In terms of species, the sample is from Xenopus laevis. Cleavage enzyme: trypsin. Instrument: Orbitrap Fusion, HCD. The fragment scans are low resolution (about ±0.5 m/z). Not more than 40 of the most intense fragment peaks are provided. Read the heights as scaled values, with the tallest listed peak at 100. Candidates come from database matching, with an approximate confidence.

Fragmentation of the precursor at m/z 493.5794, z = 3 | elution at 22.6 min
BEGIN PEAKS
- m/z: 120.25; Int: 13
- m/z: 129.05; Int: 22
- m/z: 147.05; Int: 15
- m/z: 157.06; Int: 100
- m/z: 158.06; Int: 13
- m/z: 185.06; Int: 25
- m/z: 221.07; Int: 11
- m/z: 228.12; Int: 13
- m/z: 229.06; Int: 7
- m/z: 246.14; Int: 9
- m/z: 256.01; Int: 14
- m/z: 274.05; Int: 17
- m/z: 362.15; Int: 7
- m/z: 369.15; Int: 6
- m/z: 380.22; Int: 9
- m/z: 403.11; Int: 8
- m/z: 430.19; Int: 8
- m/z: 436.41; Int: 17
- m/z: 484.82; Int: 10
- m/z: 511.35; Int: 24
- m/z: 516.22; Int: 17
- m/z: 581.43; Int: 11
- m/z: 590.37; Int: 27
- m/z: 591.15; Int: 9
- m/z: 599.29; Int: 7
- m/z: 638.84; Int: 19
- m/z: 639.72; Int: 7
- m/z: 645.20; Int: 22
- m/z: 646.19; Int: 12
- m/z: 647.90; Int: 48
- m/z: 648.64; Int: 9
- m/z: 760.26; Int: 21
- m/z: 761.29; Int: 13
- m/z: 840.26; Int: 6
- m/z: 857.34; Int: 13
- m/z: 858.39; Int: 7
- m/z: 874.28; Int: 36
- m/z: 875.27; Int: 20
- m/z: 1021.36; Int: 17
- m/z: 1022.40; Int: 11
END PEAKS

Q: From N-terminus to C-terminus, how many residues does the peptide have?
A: The peptide is 13 residues long.

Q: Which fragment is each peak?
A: a2 at 157.06; y11^2 at 647.90; y7 at 874.28; y10^2 at 590.37; b2 at 185.06; y8^2 at 511.35; y1-H2O at 129.05; y5 at 645.20; y6 at 760.26; y7 isotope at 875.27; y11-H2O^2 at 638.84; y8 at 1021.36; y4 at 516.22; y1 at 147.05; y6 isotope at 761.29; y2-H2O at 228.12; y7-NH3 at 857.34; y5 isotope at 646.19; y8 isotope at 1022.40; y2 at 246.14; a5 at 430.19; y7-NH3 isotope at 858.39

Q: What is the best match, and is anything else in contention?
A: ALDGTFNDENRVK [99%]

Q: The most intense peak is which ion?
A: The peak at m/z 157.06 is the ion a2, which here means the first 2 residues (AL), charge 1+, minus CO.